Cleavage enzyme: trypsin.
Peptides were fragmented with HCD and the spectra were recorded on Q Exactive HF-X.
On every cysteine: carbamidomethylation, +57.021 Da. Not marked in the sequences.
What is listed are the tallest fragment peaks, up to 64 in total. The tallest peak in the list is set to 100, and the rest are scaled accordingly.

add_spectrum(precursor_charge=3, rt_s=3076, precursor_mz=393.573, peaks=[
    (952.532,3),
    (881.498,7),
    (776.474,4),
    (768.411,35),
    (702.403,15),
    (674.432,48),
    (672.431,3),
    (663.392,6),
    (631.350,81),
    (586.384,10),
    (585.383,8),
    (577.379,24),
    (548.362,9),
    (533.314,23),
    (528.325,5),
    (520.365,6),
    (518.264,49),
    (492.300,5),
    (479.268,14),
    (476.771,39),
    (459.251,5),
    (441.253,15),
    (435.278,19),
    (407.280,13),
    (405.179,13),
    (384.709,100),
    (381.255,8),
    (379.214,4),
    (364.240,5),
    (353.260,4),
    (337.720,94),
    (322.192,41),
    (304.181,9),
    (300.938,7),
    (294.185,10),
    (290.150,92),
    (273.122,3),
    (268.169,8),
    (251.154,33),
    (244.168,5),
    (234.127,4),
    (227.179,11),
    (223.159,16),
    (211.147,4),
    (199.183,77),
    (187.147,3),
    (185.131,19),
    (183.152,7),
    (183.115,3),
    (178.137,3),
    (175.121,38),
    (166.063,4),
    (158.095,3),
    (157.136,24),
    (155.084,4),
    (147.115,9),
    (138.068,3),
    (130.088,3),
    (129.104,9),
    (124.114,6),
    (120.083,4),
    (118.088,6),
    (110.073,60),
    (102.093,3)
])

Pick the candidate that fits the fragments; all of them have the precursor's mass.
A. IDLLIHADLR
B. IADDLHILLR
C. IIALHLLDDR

C

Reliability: secure
Peak identities: y6²⁺ 384.71 | y2 290.15 | y5 631.35 | a2 199.18 | imm. H 110.07 | y4 518.26 | ALH internal 322.19 | y8²⁺ 476.77 | y1 175.12 | y6 768.41 | LH internal 251.15 | IA-CO internal 157.14 | y9²⁺ 533.31 | IA internal 185.13 | IALH internal 435.28 | LH-CO internal 223.16 | y7²⁺ 441.25 | HLLD internal 479.27 | y3 405.18 | b2 227.18 | b5 548.36 | y7 881.50 | a5 520.37 | LHL internal 364.24 | y1-NH3 158.10 | y2-NH3 273.12 | y8 952.53
Likely interfering peptide: LPGIIFK (2+, m/z 394.26): y1 147.12 | b2 211.15 | b3 268.17 | y2 294.19 | b4 381.26 | y5 577.38 | y6 674.43